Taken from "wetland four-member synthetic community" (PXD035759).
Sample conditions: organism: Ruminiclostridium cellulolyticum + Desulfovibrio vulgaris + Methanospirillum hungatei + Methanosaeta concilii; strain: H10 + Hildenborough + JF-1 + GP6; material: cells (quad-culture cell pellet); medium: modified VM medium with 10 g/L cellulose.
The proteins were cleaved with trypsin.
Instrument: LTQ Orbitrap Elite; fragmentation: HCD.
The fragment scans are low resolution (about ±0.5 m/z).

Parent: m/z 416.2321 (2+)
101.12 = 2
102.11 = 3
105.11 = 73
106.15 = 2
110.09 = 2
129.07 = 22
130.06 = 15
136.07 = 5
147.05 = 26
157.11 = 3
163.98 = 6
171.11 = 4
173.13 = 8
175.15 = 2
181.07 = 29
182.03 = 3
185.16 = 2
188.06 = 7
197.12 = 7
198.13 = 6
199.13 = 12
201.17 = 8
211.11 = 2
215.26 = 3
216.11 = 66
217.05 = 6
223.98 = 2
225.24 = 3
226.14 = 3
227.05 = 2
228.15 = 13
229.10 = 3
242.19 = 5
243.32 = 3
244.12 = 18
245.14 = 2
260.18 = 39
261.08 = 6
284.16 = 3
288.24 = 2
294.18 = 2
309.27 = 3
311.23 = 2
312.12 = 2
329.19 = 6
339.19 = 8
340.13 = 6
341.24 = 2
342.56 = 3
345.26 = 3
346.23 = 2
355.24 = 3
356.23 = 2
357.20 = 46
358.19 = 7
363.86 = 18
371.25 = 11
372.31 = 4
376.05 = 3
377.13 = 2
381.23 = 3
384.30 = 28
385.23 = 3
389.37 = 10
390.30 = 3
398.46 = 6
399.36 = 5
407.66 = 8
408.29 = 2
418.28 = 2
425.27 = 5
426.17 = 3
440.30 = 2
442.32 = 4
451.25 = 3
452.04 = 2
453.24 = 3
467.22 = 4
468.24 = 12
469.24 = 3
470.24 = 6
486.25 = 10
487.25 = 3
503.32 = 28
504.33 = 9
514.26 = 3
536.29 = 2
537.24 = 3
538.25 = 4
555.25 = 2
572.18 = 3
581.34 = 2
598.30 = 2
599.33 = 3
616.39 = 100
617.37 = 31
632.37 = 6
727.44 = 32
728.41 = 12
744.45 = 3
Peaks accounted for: 147.05: y1, 260.18: y2, 389.37: y3, 503.32: y4, 616.39: y5, 744.45: y6, 216.11: b2, 329.19: b3, 129.07: y1-18, 242.19: y2-18, 371.25: y3-18, 486.25: y4-17, 599.33: y5-17, 727.44: y6-17, 363.86: y6-18(2+), 199.13: b2-17, 311.23: b3-18, 425.27: b4-18, 555.25: b5-17, 390.30: y3 iso1, 487.25: y4-17 iso1, 504.33: y4 iso1, 617.37: y5 iso1, 728.41: y6-17 iso1
Best hit: SQLNEIK [secure]
Calculated mass: 830.4498 Da
Matched intensity: 49%
Backbone bonds with an ion: 6 of 6
Source protein: Lipoprotein (Ccel_2974, B8I8T6)
Protein positions: 52-58
Organism: Ruminiclostridium cellulolyticum
Neutral mass: 830.450 Da
Order not shown by the fragments: none